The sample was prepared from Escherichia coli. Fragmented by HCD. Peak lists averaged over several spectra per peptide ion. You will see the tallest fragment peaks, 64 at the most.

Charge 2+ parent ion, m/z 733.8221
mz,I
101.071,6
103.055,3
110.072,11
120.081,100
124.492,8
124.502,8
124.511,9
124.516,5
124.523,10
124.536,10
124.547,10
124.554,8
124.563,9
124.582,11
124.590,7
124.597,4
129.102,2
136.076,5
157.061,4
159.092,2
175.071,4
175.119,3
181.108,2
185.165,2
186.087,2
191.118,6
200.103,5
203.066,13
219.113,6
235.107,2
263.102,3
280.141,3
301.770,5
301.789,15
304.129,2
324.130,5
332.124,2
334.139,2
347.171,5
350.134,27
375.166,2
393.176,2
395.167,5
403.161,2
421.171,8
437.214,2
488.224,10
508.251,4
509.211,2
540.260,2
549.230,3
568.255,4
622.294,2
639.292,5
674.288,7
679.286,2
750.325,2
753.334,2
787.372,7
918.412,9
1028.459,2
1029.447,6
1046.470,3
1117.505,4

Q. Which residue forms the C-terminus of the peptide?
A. Phenylalanine, written F.

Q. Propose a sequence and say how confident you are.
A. SDFAQMLDAHANF
Confidence in the match: 0.99

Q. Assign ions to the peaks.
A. 101.071 [immonium Q], 110.072 [immonium H], 120.081 [immonium F], 175.071 [a2], 186.087 [internal-AN], 191.118 [internal-FA-CO], 200.103 [internal-AQ], 203.066 [b2], 219.113 [internal-FA], 263.102 [y2-NH3], 280.141 [internal-AHA], 324.130 [internal-DAH], 332.124 [b3-H2O], 334.139 [y3-NH3], 347.171 [internal-FAQ], 350.134 [b3], 393.176 [a4], 395.167 [internal-DAHA], 403.161 [b4-H2O], 421.171 [b4], 437.214 [internal-LDAH], 488.224 [y4], 549.230 [b5], 674.288 [y6], 787.372 [y7], 918.412 [y8], 1028.459 [y9-H2O], 1029.447 [y9-NH3], 1046.470 [y9], 1117.505 [y10]

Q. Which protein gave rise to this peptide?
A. Peptidoglycan-associated lipoprotein (pal, P0A912), residues 82 to 94.